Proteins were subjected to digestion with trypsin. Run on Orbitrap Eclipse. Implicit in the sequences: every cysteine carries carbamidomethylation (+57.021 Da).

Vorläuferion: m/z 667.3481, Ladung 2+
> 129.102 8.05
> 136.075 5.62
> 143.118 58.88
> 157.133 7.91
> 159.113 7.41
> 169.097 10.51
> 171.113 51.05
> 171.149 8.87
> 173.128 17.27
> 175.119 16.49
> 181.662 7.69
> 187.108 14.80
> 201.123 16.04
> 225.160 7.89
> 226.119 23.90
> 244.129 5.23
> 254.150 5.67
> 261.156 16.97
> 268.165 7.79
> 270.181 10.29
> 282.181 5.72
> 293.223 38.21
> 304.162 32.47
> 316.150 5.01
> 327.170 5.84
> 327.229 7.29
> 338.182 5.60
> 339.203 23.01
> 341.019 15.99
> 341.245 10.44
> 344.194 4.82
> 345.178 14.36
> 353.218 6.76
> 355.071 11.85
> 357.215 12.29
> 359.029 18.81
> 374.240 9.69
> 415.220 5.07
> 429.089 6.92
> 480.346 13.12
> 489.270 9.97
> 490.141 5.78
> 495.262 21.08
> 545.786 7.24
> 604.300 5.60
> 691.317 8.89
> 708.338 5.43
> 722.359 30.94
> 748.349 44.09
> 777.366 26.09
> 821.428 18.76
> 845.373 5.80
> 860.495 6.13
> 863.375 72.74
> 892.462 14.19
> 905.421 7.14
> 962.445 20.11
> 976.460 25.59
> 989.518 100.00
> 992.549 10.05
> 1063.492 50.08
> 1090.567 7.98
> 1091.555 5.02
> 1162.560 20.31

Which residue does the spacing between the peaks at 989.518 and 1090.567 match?
Difference 101.049, in line with threonine (T) (residue mass 101.048).

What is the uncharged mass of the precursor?
Computed: 1332.682 Da. Method: (m/z − 1.00728) × 2.

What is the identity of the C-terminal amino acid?
Arginine, i.e. R.

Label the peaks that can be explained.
{"989.52": "y9", "722.36": "y6", "226.12": "b3-H2O", "495.26": "y9++", "821.43": "y7", "175.12": "y1", "345.18": "b4", "892.46": "y8", "1090.57": "y10", "268.17": "int(PAV)", "545.79": "y10++", "327.17": "b4-H2O", "244.13": "b3"}

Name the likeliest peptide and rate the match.
GSVTPAVSQFNAR
Chance of being right: 99%
Probably co-isolated: AVVSIDGSDDLNK (2+, m/z 666.84): b2 171.11, y2 261.16, b3 270.18, b4 357.22, y3 374.24, y4 489.27, y7 748.35, y8 863.38, y9 976.46, y10 1063.49, y11 1162.56